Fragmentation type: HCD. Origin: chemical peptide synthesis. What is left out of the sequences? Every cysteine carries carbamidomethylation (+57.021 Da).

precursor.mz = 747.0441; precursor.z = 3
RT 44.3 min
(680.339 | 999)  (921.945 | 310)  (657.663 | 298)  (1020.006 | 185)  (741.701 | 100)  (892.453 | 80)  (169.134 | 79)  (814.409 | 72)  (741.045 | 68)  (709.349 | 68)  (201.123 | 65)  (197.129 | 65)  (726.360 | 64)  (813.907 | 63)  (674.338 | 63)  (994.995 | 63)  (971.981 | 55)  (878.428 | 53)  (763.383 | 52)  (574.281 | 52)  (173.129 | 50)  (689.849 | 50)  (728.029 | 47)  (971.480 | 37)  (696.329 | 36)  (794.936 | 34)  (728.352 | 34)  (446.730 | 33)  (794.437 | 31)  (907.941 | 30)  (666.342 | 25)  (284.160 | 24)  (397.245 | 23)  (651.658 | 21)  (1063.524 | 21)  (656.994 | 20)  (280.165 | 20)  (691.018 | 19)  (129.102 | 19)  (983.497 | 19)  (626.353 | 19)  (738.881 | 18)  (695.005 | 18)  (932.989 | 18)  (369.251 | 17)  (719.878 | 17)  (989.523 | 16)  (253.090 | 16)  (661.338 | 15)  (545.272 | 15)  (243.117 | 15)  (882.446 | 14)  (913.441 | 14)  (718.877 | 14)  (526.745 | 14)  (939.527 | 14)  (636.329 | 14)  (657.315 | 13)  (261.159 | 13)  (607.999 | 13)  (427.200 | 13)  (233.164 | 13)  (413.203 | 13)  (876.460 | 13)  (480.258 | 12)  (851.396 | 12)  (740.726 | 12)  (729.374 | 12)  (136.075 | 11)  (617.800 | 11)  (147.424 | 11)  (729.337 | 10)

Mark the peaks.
{"680.339": "y18 3+", "921.945": "y16 2+", "1020.006": "y18 2+", "892.453": "y8", "814.409": "y14 2+ iso1", "741.045": "prec-H2O 3+", "709.349": "y19 3+", "201.123": "b2", "813.907": "y14 2+", "674.338": "b12 2+", "971.981": "y17 2+ iso1", "878.428": "y15 2+", "763.383": "y13 2+", "574.281": "y10-H2O 2+", "173.129": "a2", "689.849": "y12 2+", "971.480": "y17 2+", "696.329": "y6", "446.730": "y8 2+", "284.160": "internal SPV", "397.245": "b4", "1063.524": "y19 2+", "280.165": "b3-H2O", "369.251": "a4", "661.338": "y11 2+", "526.745": "y9 2+", "413.203": "internal PVSE", "480.258": "y4"}

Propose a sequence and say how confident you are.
{"LSPVSETFGRLCPVSETFGR": 0.99}